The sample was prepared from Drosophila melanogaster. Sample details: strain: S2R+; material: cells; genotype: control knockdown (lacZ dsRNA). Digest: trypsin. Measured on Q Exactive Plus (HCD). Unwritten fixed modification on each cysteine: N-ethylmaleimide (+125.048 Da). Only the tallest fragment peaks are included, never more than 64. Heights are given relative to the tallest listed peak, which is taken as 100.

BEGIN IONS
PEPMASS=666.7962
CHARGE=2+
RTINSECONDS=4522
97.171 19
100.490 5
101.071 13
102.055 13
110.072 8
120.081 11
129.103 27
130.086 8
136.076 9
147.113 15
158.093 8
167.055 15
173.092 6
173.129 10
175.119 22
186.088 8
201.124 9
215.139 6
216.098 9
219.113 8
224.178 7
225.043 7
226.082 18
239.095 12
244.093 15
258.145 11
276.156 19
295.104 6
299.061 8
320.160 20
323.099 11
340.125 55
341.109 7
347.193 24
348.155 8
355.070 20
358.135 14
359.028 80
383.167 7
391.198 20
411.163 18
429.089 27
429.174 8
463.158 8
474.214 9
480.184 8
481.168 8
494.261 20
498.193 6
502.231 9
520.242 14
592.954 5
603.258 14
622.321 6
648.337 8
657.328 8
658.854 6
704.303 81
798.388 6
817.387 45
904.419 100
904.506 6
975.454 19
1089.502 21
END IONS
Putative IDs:
1. ENNASITECAR - 99%
Modified residues: only the fixed ones; Backbone bonds with an ion: 8 of 10; Protein match: E3 SUMO-protein ligase RanBP2 (Nup358, A0A0B4K7J2); Neutral mass: 1331.578 Da; Stretches of unproven order: E1-N2, C9-A10
Ion assignments: y7+ 904.419 | y5+ 704.303 | b3-H2O+ 340.125 | y6+ 817.387 | y1+ 175.119 | y9+ 1089.502 | y8+ 975.454 | b4-H2O+ 411.163 | b2-H2O+ 226.082 | b2+ 244.093 | b3+ 358.135 | y4+ 603.258 | a1+ 102.055 | internal SI-CO 173.129 | y3+ 474.214 | a2+ 216.098 | internal SI 201.124 | internal NA 186.088 | y1-NH3+ 158.093 | b4+ 429.174 | b3-NH3+ 341.109 | b5-H2O+ 498.193 | internal IT 215.139